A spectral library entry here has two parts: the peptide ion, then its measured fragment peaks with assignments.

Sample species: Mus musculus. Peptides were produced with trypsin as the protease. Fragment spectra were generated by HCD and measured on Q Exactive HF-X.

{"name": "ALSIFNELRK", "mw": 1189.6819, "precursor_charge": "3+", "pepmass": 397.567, "mz": [84.081, 86.097, 87.056, 110.071, 120.081, 123.117, 128.107, 129.102, 130.085, 136.075, 147.112, 157.133, 173.128, 175.117, 183.113, 185.128, 191.117, 201.123, 202.106, 217.547, 217.566, 217.586, 217.749, 217.778, 231.087, 233.164, 262.118, 288.201, 302.816, 303.213, 330.192, 340.208, 344.975, 363.163, 391.157, 395.214, 403.728, 408.798, 408.860, 416.295, 417.244, 425.255, 460.268, 494.782, 503.788, 508.775, 519.515, 531.282, 545.338, 574.398, 611.187, 642.351, 643.364, 659.381, 660.369, 678.350, 782.352, 789.433, 806.448, 817.413, 919.518], "rel_int": [6, 78, 3, 4, 42, 3, 3, 8, 3, 4, 5, 85, 100, 4, 4, 15, 8, 21, 5, 4, 4, 3, 8, 4, 3, 5, 3, 4, 5, 3, 4, 4, 6, 2, 3, 5, 29, 3, 3, 11, 2, 2, 4, 3, 15, 5, 2, 3, 9, 3, 2, 5, 2, 28, 9, 10, 2, 9, 59, 2, 2], "label": ["immonium K-NH3", "immonium L/I", "immonium N", "", "immonium F", "", "", "y(1)-H2O", "y(1)-NH3", "", "y(1)", "a(2)", "internal-LS-CO", "", "internal-LS-H2O", "b(2)", "", "internal-LS", "", "", "", "", "", "", "", "", "internal-FN", "", "", "y(2)", "y(5)(2+)", "", "", "", "internal-FNE", "y(6)-NH3(2+)", "y(6)(2+)", "", "", "y(3)", "", "", "y(7)(2+)", "y(8)-H2O(2+)", "y(8)(2+)", "", "", "", "y(4)", "", "", "y(5)-NH3", "", "y(5)", "", "", "", "", "y(6)", "", ""]}
Confidence in the match: 0.99